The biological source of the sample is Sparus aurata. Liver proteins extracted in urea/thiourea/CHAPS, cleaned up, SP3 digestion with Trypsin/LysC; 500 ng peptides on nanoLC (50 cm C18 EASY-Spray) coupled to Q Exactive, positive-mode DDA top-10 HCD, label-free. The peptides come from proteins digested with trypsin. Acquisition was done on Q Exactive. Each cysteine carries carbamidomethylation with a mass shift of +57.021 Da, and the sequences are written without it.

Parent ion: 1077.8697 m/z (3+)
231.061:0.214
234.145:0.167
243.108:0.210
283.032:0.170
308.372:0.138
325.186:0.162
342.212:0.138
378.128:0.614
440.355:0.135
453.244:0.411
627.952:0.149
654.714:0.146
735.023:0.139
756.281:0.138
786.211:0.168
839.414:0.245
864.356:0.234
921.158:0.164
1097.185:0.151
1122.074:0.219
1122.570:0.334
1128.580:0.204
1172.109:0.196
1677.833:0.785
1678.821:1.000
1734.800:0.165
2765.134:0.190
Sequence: DDFLGQVDVPLNQIPTENPNTERPFTFK [0.60]
Measured neutral mass: 3230.587 Da
Identified fragments: y(14) (1677.833), y(14) 2+ (839.414), y(19) 2+ (1122.074), b(2) (231.061), b(3) (378.128), internal PLN (325.186), internal PLNQ (453.244), y(19) 2+ M+1 (1122.570)